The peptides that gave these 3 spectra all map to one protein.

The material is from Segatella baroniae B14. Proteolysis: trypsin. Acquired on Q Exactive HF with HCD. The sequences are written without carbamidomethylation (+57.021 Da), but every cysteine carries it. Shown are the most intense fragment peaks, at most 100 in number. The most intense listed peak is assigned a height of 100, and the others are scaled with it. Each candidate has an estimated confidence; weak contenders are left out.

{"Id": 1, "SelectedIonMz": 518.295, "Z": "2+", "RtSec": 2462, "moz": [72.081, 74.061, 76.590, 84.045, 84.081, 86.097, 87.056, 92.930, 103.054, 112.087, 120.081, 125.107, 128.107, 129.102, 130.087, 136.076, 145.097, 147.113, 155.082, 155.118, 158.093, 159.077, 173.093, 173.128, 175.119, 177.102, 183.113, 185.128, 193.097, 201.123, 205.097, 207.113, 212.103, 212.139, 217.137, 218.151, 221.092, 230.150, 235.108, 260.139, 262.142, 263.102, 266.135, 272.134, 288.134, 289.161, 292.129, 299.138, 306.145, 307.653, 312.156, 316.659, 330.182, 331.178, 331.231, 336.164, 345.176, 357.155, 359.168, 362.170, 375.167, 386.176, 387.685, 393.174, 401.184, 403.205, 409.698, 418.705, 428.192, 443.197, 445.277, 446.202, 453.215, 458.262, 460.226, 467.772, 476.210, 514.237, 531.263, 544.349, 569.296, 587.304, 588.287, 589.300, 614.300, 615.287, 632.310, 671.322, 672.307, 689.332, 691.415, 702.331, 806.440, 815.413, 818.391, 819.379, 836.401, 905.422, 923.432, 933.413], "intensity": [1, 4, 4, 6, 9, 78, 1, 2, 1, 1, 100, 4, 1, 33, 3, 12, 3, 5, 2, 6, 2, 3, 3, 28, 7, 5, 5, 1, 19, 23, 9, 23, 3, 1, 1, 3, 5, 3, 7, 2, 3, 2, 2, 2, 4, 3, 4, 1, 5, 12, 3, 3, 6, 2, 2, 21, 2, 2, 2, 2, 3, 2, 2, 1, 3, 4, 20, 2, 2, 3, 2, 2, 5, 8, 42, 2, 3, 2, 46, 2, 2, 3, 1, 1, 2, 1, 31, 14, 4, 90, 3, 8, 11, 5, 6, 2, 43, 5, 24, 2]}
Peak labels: immonium F 120.08; immonium L/I 86.10; y1-H2O 129.10; y2-NH3 201.12; y7 806.44; immonium K-NH3 84.08; y1 147.11; a1 74.06; y2 218.15; b2 230.15; y1-NH3 130.09; y6 691.42; b3 345.18; y4 445.28; int. DFV 362.17; y8^2+ 467.77; y3 331.23; y5 544.35; b2-H2O 212.14; immonium V 72.08; immonium N 87.06
What it could be:
1) TKDFVNIAK, probability 99%
Likely co-fragmented peptide: LSFGTAGNNR (2+), giving y1 175.12; y2 289.16; y3 403.21; y4 460.23; y5 531.26; y6 632.31; y7 689.33; y8 836.40; y9 923.43

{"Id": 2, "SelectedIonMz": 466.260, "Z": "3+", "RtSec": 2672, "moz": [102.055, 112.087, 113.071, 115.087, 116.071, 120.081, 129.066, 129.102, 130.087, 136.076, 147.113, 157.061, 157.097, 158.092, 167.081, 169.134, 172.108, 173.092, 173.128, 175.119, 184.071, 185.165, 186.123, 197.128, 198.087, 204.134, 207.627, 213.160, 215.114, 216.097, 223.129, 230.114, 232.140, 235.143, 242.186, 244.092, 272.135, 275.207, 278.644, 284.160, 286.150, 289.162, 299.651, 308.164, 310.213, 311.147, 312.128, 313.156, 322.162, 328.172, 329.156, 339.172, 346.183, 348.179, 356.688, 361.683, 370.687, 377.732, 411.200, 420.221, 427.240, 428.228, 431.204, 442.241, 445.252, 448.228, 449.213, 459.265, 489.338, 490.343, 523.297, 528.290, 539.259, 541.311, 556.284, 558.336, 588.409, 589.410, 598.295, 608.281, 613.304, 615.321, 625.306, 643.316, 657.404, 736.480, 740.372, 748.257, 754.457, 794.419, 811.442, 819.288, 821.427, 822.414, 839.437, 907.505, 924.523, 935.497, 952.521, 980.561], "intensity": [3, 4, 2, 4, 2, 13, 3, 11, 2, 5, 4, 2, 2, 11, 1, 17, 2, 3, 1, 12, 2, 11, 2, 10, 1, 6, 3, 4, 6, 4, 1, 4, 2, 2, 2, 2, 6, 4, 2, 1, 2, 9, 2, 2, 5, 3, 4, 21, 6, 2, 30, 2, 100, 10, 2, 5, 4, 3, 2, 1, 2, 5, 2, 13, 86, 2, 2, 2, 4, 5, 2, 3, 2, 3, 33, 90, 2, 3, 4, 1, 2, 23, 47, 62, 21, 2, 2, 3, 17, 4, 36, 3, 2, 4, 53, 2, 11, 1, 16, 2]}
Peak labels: y4 346.18; y6 558.34; y5 445.25; b6 643.32; b8 839.44; b6-H2O 625.31; a8 811.44; b5 556.28; b3 329.16; a6 615.32; b6-H2O^2+ 313.16; y7 657.40; y8 754.46; int. PV-CO 169.13; b9 952.52; b4 442.24; y1 175.12; int. VL-CO 185.17; int. VG-CO 129.10; y1-NH3 158.09; a9 924.52; int. PV 197.13; y3 289.16; y2-NH3 215.11; b6^2+ 322.16; y3-NH3 272.14; b7-H2O^2+ 361.68; y5-NH3 428.23; int. PVL 310.21; b8-NH3 822.41; b7^2+ 370.69; immonium R-NH3 112.09; b3-NH3 312.13; int. VL 213.16; y8^2+ 377.73; b3-H2O 311.15; a5 528.29; y6-NH3 541.31; int. VG 157.10; b8-H2O 821.43; b5-NH3 539.26; b7 740.37; y4-H2O 328.17; y2 232.14; b5^2+ 278.64; y5^2+ 223.13; b8^2+ 420.22; int. SPV 284.16; b9-NH3 935.50
What it could be:
1) RGDINSPVLVGGGR, probability 99%

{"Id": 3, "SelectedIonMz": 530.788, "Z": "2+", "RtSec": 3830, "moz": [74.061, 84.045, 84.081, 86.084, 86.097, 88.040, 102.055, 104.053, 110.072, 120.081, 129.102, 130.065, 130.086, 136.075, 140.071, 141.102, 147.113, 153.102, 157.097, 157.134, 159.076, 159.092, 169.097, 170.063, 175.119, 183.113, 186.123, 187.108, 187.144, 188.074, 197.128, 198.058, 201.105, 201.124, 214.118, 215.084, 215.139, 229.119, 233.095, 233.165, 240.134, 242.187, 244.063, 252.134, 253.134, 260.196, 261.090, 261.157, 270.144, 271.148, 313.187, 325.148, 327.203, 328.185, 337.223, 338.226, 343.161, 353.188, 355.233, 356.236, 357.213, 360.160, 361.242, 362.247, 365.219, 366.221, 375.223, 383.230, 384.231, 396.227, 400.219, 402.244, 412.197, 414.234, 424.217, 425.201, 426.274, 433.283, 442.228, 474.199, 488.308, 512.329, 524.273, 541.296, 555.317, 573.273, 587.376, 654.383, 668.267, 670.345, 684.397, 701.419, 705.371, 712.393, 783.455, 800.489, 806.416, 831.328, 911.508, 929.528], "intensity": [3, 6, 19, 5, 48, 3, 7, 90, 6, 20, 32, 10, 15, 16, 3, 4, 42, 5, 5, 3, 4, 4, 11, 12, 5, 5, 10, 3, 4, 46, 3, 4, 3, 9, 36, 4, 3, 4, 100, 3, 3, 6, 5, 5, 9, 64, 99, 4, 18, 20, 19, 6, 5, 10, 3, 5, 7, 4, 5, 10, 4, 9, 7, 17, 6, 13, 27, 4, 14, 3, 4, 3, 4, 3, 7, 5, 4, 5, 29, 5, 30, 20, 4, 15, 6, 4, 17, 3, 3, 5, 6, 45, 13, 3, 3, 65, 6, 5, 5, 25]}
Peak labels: a2 233.10; b2 261.09; immonium M 104.05; y7 800.49; y2 260.20; immonium L/I 86.10; y6 701.42; y1 147.11; int. VN 214.12; y1-H2O 129.10; y4 488.31; int. EVNV 442.23; y3 375.22; y8 929.53; immonium K-NH3 84.08; int. VNV 313.19; y5 587.38; y1-NH3 130.09; int. VLD 328.19; int. VN-CO 186.12; int. EV-CO 201.12; b3 360.16; immonium E 102.06; int. EVN 343.16; y2-H2O 242.19; immonium E-H2O 84.05; y6-NH3 684.40; int. EVN-H2O 325.15; int. NVL 327.20; b4 474.20; int. EV 229.12; y3-H2O 357.21; b5 573.27; int. VNVL 426.27; y7-NH3 783.46; immonium D 88.04
What it could be:
1) MEVNVLDIK, probability 99%

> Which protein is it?
Large ribosomal subunit protein uL4 (rplD, D8E060).

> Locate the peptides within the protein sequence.
MEVNVLDIK (1-9), RGDINSPVLVGGGR (75-88), TKDFVNIAK (136-144).

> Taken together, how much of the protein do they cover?
15%, that is 32 of 209 residues.